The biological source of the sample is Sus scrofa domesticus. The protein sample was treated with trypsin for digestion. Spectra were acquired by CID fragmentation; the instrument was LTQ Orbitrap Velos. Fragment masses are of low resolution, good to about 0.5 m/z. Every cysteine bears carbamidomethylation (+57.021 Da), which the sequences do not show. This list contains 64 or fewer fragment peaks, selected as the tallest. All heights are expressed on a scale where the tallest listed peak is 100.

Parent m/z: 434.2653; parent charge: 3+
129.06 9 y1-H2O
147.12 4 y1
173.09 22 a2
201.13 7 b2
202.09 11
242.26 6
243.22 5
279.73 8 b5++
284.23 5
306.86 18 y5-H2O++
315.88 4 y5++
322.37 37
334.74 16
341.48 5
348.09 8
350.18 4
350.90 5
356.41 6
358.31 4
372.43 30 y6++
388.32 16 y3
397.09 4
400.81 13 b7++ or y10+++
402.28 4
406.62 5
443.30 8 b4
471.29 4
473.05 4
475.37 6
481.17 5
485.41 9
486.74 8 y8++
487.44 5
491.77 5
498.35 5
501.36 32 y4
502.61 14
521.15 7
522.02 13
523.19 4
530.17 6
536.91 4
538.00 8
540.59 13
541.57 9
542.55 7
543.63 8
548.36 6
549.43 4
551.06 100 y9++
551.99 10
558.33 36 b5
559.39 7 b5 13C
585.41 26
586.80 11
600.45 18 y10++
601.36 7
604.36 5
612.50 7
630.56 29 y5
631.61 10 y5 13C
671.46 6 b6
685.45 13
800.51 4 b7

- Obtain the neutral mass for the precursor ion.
  M = (m/z − 1.00728) × 3 = 1299.774 Da.

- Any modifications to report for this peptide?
  No, none to report.

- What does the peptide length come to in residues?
  Number of residues: 11.

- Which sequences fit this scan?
  TVKNDIELLKK (99%)

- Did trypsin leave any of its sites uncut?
  The number of missed sites is 2: after K3 and K10.

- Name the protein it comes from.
  Outer dynein arm-docking complex subunit 2 (ODAD2, A0A480NQN9), residues 203 to 213; it is shared, with other genes numbering 8.